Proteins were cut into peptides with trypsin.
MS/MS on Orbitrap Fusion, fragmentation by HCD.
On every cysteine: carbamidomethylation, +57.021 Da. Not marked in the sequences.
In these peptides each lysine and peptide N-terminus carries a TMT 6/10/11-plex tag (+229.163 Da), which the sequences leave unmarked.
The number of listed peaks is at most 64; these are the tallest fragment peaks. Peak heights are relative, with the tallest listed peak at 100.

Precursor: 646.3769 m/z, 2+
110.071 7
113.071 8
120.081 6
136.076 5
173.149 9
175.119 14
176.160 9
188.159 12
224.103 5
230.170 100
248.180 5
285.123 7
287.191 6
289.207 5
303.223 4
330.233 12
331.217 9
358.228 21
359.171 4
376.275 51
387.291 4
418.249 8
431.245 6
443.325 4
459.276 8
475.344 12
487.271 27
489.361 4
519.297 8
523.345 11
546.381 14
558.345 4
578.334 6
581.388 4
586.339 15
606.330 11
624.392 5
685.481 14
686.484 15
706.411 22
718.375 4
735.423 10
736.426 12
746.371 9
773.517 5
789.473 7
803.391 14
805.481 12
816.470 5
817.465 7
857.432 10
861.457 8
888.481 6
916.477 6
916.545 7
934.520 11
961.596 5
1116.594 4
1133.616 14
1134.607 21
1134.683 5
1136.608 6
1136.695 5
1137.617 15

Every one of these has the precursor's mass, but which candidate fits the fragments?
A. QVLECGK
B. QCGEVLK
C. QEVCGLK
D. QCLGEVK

(C)

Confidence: 0.99
Fragment assignments: 230.170 -> whole tag | 330.233 -> a(1) | 358.228 -> b(1) | 376.275 -> y(1) | 459.276 -> a(2) | 487.271 -> b(2) | 489.361 -> y(2) | 546.381 -> y(3) | 558.345 -> a(3) | 586.339 -> b(3) | 706.411 -> y(4) | 718.375 -> a(4) | 746.371 -> b(4) | 803.391 -> b(5) | 805.481 -> y(5) | 888.481 -> a(6) | 916.477 -> b(6) | 934.520 -> y(6)